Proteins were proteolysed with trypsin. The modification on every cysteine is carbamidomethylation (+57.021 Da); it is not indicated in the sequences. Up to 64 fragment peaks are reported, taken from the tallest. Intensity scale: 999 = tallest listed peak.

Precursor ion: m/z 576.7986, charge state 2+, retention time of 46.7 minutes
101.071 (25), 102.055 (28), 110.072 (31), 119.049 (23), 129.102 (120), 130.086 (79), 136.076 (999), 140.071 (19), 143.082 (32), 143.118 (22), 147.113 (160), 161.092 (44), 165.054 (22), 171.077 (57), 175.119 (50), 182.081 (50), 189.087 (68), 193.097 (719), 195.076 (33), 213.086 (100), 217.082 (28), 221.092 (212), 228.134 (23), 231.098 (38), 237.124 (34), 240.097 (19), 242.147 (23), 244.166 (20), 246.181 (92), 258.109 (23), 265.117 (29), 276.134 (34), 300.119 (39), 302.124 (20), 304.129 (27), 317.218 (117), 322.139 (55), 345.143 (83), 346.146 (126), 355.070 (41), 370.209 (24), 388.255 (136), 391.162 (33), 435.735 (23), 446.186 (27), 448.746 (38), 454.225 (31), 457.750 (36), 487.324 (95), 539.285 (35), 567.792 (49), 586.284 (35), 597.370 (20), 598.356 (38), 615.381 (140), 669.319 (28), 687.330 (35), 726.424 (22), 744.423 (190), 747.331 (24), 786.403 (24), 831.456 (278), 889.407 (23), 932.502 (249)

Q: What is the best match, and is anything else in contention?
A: GYTSEQVAAVK, probability 99%

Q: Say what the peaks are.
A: 147.113 -> y1 | 246.181 -> y2 | 317.218 -> y3 | 388.255 -> y4 | 487.324 -> y5 | 244.166 -> y5 2+ | 615.381 -> y6 | 744.423 -> y7 | 831.456 -> y8 | 932.502 -> y9 | 221.092 -> b2 | 322.139 -> b3 | 129.102 -> y1-H2O | 130.086 -> y1-NH3 | 598.356 -> y6-NH3 | 457.750 -> y9-H2O 2+ | 539.285 -> y10-H2O 2+ | 304.129 -> b3-H2O | 391.162 -> b4-H2O | 747.331 -> b7-H2O | 889.407 -> b9-H2O | 193.097 -> a2 | 567.792 -> precursor-H2O 2+ | 143.082 -> int. AA | 161.092 -> int. TS-CO | 171.077 -> int. TS-H2O | 189.087 -> int. TS | 217.082 -> int. SE | 228.134 -> int. QV | 237.124 -> int. YT-CO | 240.097 -> int. EQ-H2O | 242.147 -> int. VAA | 258.109 -> int. EQ | 265.117 -> int. YT | 370.209 -> int. QVAA | 446.186 -> int. TSEQ | 101.071 -> Q immonium | 102.055 -> E immonium | 136.076 -> Y immonium

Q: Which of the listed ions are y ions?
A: y1, y2, y3, y4, y5, y6, y7, y8 and y9.

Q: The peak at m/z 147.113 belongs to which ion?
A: The peak at m/z 147.113 is assigned to y1, which represents the last residue (K), charge 1+.

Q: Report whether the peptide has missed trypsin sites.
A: It has none.

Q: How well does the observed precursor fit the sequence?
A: Taking 576.7984 as the calculated m/z, the error equals +0.3 ppm.